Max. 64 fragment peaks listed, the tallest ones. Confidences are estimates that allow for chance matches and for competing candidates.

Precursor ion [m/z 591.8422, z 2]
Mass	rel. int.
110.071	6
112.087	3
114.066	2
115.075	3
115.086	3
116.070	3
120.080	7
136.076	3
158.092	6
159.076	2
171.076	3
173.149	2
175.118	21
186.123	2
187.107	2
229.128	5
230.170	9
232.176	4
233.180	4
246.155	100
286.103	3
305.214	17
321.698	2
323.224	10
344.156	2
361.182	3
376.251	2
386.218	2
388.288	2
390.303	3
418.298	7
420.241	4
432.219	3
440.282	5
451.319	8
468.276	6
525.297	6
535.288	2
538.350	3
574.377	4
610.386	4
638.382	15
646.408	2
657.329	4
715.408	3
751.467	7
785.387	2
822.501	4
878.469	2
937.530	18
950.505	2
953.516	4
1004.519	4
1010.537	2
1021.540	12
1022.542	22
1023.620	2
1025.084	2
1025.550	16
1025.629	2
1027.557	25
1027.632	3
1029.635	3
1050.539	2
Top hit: (+304.21)-YGILADAR (99%)
Modifications: a TMTpro tag on the N-terminus; Elemental formula: C47[13C]7H88N12[15N]2O15; Calculated monoisotopic mass: 1181.6729 Da; Intensity explained: 52%; Source protein: Fermitin family homolog 3 (FERMT3, Q86UX7); Location: 83-90; Neutral mass: 1181.670 Da; Residues the ladder does not order: none
Identified fragments: R-NH3 immonium (112.087), Y immonium (136.076), y1-NH3 (158.092), y1 (175.118), y2-NH3 (229.128), y2 (246.155), tag ion (305.214), y3-NH3 (344.156), y3 (361.182), y4 (432.219), a1 (440.282), b1 (468.276), b2 (525.297), a3 (610.386), b3 (638.382), y7 (715.408), b4 (751.467), b5 (822.501), b6 (937.530)

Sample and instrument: Origin (species): Homo sapiens. Protease used: trypsin. Measured on Orbitrap Exploris 480 (HCD).